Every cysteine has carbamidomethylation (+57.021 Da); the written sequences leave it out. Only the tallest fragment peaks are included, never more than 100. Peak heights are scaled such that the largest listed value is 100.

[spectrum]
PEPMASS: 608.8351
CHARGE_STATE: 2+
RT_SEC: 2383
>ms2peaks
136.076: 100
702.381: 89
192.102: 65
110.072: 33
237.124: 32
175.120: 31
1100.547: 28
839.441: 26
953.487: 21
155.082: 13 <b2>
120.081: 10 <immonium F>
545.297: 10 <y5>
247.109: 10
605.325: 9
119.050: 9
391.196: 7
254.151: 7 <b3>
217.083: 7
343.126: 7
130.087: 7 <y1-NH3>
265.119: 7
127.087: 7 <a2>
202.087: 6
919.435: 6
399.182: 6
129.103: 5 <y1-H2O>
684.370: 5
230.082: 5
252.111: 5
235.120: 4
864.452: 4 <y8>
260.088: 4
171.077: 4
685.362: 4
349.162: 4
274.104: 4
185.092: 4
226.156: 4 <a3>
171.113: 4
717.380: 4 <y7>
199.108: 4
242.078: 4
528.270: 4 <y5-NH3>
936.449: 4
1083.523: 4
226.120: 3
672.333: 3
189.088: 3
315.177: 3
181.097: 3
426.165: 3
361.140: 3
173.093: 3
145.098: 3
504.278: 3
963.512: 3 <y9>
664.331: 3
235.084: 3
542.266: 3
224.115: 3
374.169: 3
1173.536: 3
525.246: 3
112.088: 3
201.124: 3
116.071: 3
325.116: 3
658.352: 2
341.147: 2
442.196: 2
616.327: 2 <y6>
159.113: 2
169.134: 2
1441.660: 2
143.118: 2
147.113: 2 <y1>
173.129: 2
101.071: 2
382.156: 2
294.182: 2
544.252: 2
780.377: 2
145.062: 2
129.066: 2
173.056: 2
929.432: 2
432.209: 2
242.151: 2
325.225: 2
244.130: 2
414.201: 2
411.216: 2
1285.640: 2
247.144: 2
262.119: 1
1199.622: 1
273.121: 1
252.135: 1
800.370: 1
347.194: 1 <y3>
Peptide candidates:
1. GPVVFTAPTAEK: fairly confident
Mods: none
Bonds covered: 8 of 11
Source protein: Oxaloacetate decarboxylase alpha subunit (HMPREF9195_00923, A0AA87TF37)
Residues: 449-460
Neutral mass: 1215.656 Da
Residues whose order the peaks leave open: G1-P2, P8-T9, A10-E11
Looks chimeric with: YTTDGSVFNHPTITDR/3 at m/z 608.63, with y1 175.120, b2 265.119, y3 391.196, y4 504.278, y5 605.325, y6 702.381, y7 839.441, y8 953.487, y9 1100.547, y10 1199.622

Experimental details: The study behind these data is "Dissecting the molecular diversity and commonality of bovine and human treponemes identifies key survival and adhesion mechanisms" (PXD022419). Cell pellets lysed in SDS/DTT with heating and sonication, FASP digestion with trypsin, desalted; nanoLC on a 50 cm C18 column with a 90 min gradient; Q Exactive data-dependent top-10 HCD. Sample conditions: material: cell pellet. Proteins were digested with trypsin. These spectra were measured on Q Exactive.